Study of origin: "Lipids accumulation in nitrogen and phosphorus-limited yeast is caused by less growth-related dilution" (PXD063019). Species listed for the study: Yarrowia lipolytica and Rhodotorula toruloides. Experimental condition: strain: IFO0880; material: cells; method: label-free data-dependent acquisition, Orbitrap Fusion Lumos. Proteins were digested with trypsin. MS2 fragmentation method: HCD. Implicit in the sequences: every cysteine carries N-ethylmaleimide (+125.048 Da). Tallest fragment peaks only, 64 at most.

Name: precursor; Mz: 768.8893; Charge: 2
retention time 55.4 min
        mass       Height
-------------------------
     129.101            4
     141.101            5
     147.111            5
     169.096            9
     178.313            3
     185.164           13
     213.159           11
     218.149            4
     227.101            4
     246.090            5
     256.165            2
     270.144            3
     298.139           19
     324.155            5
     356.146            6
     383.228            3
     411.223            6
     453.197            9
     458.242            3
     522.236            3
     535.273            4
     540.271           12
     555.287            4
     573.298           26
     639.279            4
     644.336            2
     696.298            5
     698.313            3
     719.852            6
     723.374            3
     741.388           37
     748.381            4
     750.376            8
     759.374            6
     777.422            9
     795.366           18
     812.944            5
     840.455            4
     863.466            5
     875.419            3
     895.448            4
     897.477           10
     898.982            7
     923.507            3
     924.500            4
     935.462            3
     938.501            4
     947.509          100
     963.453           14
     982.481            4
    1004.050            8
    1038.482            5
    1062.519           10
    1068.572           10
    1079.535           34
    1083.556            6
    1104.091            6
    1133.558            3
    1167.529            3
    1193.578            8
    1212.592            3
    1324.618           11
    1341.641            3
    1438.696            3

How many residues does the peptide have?
Residues: 14.

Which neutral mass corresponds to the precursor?
The expression (m/z − 1.00728) × 2 evaluates to 1535.764 Da.

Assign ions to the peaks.
147.11 y1; 535.27 y5; 748.38 y7; 895.45 y8; 982.48 y9; 1079.54 y10; 540.27 y10^2+; 1193.58 y11; 1324.62 y12; 213.16 b2; 458.24 b4; 129.10 y1-H2O; 185.16 a2

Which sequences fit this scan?
VIMNPSFNVGTTEK, probability 99%

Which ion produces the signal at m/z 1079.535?
The signal at m/z 1079.535 corresponds to y10, namely the last 10 residues (PSFNVGTTEK), charge 1+.

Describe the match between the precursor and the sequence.
The expected m/z is 768.8900, making the error -0.9 ppm.